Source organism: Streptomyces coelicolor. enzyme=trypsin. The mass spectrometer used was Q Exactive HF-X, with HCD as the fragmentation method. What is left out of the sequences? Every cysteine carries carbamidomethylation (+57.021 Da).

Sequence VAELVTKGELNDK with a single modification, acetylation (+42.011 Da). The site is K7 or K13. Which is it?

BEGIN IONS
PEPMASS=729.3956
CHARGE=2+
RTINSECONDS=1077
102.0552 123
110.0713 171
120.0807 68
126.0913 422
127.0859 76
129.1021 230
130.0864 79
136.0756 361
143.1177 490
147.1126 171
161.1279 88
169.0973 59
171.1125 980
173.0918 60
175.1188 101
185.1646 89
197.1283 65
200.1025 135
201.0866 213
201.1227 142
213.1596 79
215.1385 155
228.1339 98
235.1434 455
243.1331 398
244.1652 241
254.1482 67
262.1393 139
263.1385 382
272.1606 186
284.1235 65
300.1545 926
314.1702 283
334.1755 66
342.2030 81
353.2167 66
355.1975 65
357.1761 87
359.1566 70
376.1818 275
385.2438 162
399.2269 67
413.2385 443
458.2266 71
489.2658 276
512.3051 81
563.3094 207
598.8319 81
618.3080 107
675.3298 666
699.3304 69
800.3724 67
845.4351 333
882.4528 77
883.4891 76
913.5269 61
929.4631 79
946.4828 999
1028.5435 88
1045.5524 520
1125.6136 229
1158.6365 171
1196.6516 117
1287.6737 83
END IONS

y3 at 376.1818, y4 at 489.2658 and y6 at 675.3298 can be explained by K7 but not by K13. Position of the modification: K7. Written out: VAELVTK[+42.0106]GELNDK.

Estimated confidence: 99%
Fragment annotation:
102.0552 imm(E)
126.0913 imm(K(ac)-NH3)
129.1021 y1-H2O
130.0864 y1-NH3
143.1177 a2
147.1126 y1
171.1125 b2
173.0918 internal-AE-CO
185.1646 internal-LV-CO
201.0866 internal-AE
201.1227 internal-VT
213.1596 internal-LV
215.1385 internal-EL-CO
228.1339 internal-K[+42.0106]G
243.1331 internal-EL
262.1393 y2
272.1606 a3
300.1545 b3
314.1702 internal-AEL
342.2030 internal-ELV
357.1761 internal-K[+42.0106]GE
359.1566 y3-NH3
376.1818 y3
385.2438 a4
413.2385 b4
458.2266 internal-TK[+42.0106]GE
489.2658 y4
512.3051 b5
598.8319 b11++
618.3080 y5
675.3298 y6
845.4351 y7
929.4631 y8-NH3
946.4828 y8
1045.5524 y9
1158.6365 y10
1196.6516 b11
1287.6737 y11